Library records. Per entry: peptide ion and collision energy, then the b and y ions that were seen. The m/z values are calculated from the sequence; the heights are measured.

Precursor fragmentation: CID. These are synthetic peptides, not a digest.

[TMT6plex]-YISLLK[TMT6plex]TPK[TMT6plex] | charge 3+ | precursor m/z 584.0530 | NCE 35
188.642 2 y1 2+
376.276 22 y1
393.234 37 b1
466.321 34 y4 2+
473.328 82 y2
506.318 27 b2
522.863 22 y5 2+
574.376 30 y3
588.891 46 b6 2+
593.350 12 b3
622.921 49 y7 2+
639.415 58 b7 2+
679.463 100 y8 2+
687.942 9 b8 2+
706.434 17 b4
819.518 19 b5
931.634 7 y4
1044.718 3 y5
1176.776 2 b6
1277.823 3 b7

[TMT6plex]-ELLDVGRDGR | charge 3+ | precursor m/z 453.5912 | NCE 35
232.140 30 y2
330.183 100 y6 2+
347.167 2 y3
359.213 2 b1
444.238 1 y8 2+
472.297 3 b2
500.780 2 y9 2+
506.803 2 b7 2+
564.317 40 b8 2+
585.381 2 b3
592.827 2 b9 2+
700.408 56 b4

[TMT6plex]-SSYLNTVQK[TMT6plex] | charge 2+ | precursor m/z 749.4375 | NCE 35
317.202 14 b1
376.276 63 y1
404.234 23 b2
504.334 82 y2
567.298 61 b3
603.403 46 y3
680.382 68 b4
704.450 50 y4
794.425 50 b5
818.493 100 y5
895.472 48 b6
931.577 70 y6
994.541 64 b7
1094.641 39 y7
1122.599 56 b8
1181.673 43 y8

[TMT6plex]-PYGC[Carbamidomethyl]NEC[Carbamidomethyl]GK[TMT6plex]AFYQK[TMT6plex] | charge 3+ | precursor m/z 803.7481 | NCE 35
376.276 39 y1
490.286 22 b2
504.334 28 y2
547.308 11 b3
621.884 15 y6 2+
650.395 28 y7 2+
667.398 67 y3
707.338 13 b4
730.410 57 y8 2+
762.871 100 b9 2+
814.466 50 y4
821.381 15 b5
851.953 24 y10 2+
871.923 91 b11 2+
885.503 50 y5
931.968 22 y11 2+
950.424 41 b6
953.455 26 b12 2+
960.479 41 y12 2+
1017.484 78 b13 2+
1042.011 26 y13 2+
1110.455 22 b7
1167.476 9 b8
1242.761 2 y6
1299.782 4 y7
1459.813 4 y8
1524.734 4 b9
1588.856 2 y9
1742.839 2 b11

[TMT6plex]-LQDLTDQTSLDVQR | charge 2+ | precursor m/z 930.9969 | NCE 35
303.178 1 y2
343.254 19 b1
402.246 29 y3
471.313 11 b2
517.273 4 y4
586.340 81 b3
630.357 3 y5
638.331 1 y11 2+
699.424 15 b4
717.389 8 y6
759.873 1 y13 2+
800.472 12 b5
818.437 9 y7
915.498 65 b6
946.495 37 y8
1043.557 8 b7
1061.522 7 y9
1144.605 6 b8
1162.570 13 y10
1231.637 5 b9
1275.654 100 y11
1344.721 2 b10
1390.681 9 y12
1459.748 32 b11
1518.740 8 y13
1558.816 3 b12
1686.875 5 b13

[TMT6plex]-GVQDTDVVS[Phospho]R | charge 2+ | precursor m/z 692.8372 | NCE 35
287.192 2 b1
342.117 8 y2
386.260 13 b2
441.186 4 y3
500.211 3 y8 2+
514.319 6 b3
540.254 21 y4
629.346 88 b4
655.281 20 y5
730.393 7 b5
756.329 34 y6
845.420 100 b6
871.356 6 y7
944.489 11 b7
1043.557 15 b8
1098.483 2 y9
1210.555 5 b9

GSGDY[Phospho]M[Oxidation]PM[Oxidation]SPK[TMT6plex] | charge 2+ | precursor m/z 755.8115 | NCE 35
376.276 11 y1
402.728 7 y5 2+
473.328 58 y2
476.246 4 y6 2+
560.361 31 y3
597.760 3 y7 2+
655.274 2 y8 2+
683.785 16 y9 2+
707.174 47 b6
727.301 2 y10 2+
804.227 100 b7
951.484 19 y6
1038.294 13 b9
1135.347 1 b10